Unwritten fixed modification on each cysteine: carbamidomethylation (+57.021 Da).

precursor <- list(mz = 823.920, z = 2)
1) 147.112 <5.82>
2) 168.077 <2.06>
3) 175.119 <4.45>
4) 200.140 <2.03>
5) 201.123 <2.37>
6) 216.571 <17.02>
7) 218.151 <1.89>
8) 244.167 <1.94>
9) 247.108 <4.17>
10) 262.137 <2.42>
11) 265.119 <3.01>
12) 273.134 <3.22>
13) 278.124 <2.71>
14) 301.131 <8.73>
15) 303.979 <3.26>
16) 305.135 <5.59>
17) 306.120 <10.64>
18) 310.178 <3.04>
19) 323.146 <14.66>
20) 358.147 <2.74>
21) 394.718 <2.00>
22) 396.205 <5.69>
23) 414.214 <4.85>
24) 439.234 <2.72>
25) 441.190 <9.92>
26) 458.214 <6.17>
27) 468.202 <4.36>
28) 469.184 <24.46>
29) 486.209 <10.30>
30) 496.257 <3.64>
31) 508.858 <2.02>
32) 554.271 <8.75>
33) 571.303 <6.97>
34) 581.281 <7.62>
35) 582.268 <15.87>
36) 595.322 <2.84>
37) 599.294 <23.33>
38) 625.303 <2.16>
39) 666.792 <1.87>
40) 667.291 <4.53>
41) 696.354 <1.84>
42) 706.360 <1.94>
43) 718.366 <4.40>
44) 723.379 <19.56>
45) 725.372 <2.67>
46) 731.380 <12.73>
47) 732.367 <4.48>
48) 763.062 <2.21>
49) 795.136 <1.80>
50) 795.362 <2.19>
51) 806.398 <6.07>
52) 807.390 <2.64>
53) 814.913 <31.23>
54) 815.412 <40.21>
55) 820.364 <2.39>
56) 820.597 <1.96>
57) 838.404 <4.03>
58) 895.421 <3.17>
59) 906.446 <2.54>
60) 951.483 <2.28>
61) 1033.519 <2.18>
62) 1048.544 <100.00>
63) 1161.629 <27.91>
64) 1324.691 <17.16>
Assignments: {"y1 +R": 175.12, "y3 +YT": 439.23, "y5 +GV": 595.32, "y6 +Q": 723.38, "y7 +D": 838.40, "y8 +L": 951.48, "y9 +P": 1048.54, "y10 +L": 1161.63, "y11 +Y": 1324.69, "y12++ +H": 731.38, "b3 +QGH": 323.15, "b4 +Y": 486.21, "b5 +L": 599.29, "b6 +P": 696.35, "y6-NH3": 706.36, "b2-H2O": 168.08, "b3-H2O": 305.14, "b3-NH3": 306.12, "b4-H2O": 468.20, "b4-NH3": 469.18, "b5-H2O": 581.28, "b5-NH3": 582.27, "b8-H2O": 906.45, "a4": 458.21, "a5": 571.30, "precursor-H2O++": 814.91, "precursor-NH3++": 815.41, "internal YT-H2O": 247.11, "internal YT": 265.12, "internal HY-CO": 273.13, "internal HY": 301.13, "internal HYL": 414.21}
Shortlist:
1. QGHYLPLDQGVYTR: 99%
Chemical formula: C74H111N21O22
Explained intensity: 78%
Cleavages seen: 10 of 13
Taxon: Bos taurus
Measured neutral mass: 1645.825 Da
Order not shown by the fragments: Q1-G2, G10-V11, Y12-T13

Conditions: Sample: Bos taurus. Sample details: material: testes parenchyma. The digestion used trypsin. Acquired on Q Exactive with HCD.